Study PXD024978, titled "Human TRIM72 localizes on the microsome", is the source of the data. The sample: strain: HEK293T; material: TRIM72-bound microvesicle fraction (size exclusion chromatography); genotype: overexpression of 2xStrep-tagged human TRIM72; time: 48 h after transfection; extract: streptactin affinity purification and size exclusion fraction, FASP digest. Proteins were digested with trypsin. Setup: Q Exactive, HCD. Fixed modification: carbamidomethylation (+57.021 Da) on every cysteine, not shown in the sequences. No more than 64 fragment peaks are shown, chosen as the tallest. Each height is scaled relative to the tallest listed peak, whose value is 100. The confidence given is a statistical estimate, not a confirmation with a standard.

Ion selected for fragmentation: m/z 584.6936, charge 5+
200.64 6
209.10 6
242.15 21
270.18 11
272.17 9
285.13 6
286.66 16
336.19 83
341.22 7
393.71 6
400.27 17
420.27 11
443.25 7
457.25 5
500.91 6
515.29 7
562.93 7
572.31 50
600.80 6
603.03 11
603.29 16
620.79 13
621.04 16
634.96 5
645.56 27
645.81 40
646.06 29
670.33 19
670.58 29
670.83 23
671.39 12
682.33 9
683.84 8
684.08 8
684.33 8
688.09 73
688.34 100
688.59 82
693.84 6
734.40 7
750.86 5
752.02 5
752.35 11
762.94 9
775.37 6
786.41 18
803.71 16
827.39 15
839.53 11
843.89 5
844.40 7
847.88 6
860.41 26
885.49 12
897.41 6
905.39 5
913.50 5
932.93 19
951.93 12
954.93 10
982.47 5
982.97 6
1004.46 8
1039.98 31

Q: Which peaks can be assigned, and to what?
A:
272.17 y2
400.27 y3
200.64 y3^2
515.29 y4
572.31 y5
286.66 y5^2
336.19 y6^2
786.41 y7
393.71 y7^2
600.80 y10^2
682.33 y11^2
750.86 y12^2
500.91 y12^3
843.89 y14^2
562.93 y14^3
951.93 y16^2
634.96 y16^3
803.71 y20^3
827.39 y21^3
242.15 b3
341.22 b4
270.18 internal-VAV
844.40 y14^2 isotope

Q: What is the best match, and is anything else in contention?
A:
- AVAVVAHQQLSEGEHYWEVDVGDKPR, probability 99%

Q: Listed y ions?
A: y2, y3, y4, y5, y6, y7, y10, y11, y12, y14, y16, y20 and y21.

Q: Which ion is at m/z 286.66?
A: m/z 286.66: y5^2, the last 5 residues (GDKPR), charge 2+.

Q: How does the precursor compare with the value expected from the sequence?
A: theoretical_mz=584.6935; error=+0.2 ppm.